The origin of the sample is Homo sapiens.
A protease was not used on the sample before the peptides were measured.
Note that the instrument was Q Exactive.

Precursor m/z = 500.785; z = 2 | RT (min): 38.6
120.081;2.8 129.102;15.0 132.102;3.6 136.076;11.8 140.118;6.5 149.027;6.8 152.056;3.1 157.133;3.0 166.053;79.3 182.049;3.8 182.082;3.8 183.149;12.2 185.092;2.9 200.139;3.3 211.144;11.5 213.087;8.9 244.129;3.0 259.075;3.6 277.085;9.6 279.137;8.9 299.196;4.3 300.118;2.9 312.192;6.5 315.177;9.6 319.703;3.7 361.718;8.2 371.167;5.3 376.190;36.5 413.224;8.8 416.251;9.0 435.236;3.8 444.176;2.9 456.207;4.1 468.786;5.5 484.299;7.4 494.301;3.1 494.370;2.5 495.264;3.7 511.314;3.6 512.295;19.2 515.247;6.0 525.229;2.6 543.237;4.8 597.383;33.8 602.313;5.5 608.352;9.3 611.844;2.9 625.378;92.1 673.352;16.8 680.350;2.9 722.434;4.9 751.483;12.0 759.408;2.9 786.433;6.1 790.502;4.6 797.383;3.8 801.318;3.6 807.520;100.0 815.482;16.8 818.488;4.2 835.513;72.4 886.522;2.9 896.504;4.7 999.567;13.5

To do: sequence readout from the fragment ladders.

The 2+ precursor ion, m/z 500.785, has neutral mass 999.555 Da.

Take water plus a proton (19.018) as the start and read the y series from the C-terminus:
y1 166.053: +147.035 = M(+15.99)
y2 279.137: +113.084 = L/I
y3 376.190: +97.053 = P
y? 815.482: +439.292 = residues left unassigned
y? 886.522: +71.040 = A
Last y ion to MH+: 114.04 = N

b ions read from the N-terminal end; the starting point is a proton (1.007):
b? 413.224: +412.217 = residues left unassigned
b? 512.295: +99.071 = V
b? 625.378: +113.083 = L/I
b? 722.434: +97.056 = P
b? 835.513: +113.079 = L/I
The whole peptide (MH+ - H2O) lies 147.04 above the last b ion, matching M(+15.99)

b 413.224 plus y 815.482 differs from the neutral mass plus two protons by 227.14 = a gap that could be A + R, or L/I + N, or Q + V

The steps fix NA[227.14]VLPLM(+15.99), where a mass stands for residues that they leave open. Read L as L or I.

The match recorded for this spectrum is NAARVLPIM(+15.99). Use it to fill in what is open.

AR weighs 227.138, for the gap of 227.14.
Whole peptide: calculated 999.554 Da, measured 999.555.

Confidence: very high
Annotated peaks: 166.05 -> y1 +M(+15.99), 279.14 -> y2 +I, 376.19 -> y3 +P, 815.48 -> y7, 886.52 -> y8 +A, 413.22 -> b4, 512.30 -> b5 +V, 625.38 -> b6 +L, 722.43 -> b7 +P, 361.72 -> b7^2, 835.51 -> b8 +I, 312.19 -> y3-64, 751.48 -> y7-64, 495.26 -> b5-17, 608.35 -> b6-17, 818.49 -> b8-17, 484.30 -> a5, 597.38 -> a6, 807.52 -> a8, 468.79 -> precursor-64^2, 183.15 -> int(LP-28), 211.14 -> int(LP)